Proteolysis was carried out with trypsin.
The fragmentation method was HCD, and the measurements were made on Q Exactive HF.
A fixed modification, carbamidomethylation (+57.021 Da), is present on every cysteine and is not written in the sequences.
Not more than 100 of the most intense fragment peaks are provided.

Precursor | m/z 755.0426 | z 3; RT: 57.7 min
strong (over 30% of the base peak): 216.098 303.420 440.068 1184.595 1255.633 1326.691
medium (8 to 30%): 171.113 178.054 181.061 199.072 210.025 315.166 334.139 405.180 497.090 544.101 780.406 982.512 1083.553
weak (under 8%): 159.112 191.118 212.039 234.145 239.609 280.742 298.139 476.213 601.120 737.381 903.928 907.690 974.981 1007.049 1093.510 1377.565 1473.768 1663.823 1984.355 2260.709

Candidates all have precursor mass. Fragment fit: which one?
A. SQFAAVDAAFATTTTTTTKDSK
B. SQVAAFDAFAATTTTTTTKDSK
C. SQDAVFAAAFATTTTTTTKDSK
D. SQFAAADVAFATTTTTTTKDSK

SQVAAFDAFAATTTTTTTKDSK, option B. A count of matched b and y ions gives 9 for A, 13 for B, 9 for C and 9 for D.

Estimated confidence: almost certain, 99%
Ions assigned: 234.145 [y2]; 780.406 [y7]; 982.512 [y9]; 1083.553 [y10]; 1184.595 [y11]; 1255.633 [y12]; 1326.691 [y13]; 1473.768 [y14]; 737.381 [y14 2+]; 903.928 [y17 2+]; 974.981 [y19 2+]; 216.098 [b2]; 315.166 [b3]; 199.072 [b2-NH3]; 298.139 [b3-NH3]; 171.113 [int VA]; 334.139 [int AFD]; 405.180 [int AAFD]